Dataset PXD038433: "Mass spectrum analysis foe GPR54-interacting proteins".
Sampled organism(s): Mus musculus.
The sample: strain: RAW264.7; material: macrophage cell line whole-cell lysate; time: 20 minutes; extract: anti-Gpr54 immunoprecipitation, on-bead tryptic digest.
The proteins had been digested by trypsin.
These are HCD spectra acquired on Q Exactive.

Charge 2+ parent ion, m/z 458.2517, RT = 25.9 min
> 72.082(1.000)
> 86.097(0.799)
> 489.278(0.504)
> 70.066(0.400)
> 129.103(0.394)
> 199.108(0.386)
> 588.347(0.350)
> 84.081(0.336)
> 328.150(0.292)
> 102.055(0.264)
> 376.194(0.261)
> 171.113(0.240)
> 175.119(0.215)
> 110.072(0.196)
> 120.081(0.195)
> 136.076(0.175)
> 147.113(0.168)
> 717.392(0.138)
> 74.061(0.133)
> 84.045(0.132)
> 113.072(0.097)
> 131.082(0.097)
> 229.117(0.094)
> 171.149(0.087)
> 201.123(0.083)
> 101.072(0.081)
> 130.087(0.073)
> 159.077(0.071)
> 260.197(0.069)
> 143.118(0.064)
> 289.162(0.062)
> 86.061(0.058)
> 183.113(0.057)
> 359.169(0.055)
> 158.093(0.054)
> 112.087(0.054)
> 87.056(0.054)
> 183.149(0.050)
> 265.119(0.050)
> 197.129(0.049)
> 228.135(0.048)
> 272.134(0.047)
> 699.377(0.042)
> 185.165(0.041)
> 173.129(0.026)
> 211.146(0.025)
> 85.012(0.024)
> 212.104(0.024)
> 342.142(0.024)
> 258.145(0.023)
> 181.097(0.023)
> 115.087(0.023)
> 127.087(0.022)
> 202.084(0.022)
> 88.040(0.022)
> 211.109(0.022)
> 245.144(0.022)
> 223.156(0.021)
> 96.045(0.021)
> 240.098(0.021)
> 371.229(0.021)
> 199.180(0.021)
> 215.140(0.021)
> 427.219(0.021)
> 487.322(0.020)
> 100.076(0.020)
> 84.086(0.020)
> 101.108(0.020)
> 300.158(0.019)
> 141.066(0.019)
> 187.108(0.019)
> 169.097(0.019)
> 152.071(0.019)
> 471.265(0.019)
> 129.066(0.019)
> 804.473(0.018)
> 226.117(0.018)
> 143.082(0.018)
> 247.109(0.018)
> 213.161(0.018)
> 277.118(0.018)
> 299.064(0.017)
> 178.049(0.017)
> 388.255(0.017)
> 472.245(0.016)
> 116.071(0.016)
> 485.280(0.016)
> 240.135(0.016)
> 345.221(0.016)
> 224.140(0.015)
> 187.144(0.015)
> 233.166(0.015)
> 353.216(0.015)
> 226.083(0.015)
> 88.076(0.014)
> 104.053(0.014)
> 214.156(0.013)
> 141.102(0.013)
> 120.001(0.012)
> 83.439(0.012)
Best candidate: (+27.99)-AVEVISNR - probable
Calculated monoisotopic mass: 914.4821 Da
Explained intensity: 59%
Source protein: Ribosomal L1 domain-containing protein 1 (Rsl1d1, Q8BVY0)
Residues: 39-46
Protein's organism: Mus musculus
Neutral mass: 914.489 Da
Residues the ladder does not order: A1-V2
Assignments:
mz,ion
175.119,y1
289.162,y2
376.194,y3
489.278,y4
245.144,y4(2+)
588.347,y5
717.392,y6
199.108,b2
328.150,b3
427.219,b4
158.093,y1-NH3
272.134,y2-NH3
359.169,y3-NH3
471.265,y4-H2O
699.377,y6-H2O
181.097,b2-H2O
171.113,a2
300.158,a3
173.129,internal IS-CO
183.113,internal IS-H2O
185.165,internal VI-CO
201.123,internal IS
202.084,internal SN
211.109,internal VE-H2O
213.161,internal VI
229.117,internal VE
72.082,V immonium
84.045,E-H2O immonium
86.097,L/I immonium
87.056,N immonium
102.055,E immonium
112.087,R-NH3 immonium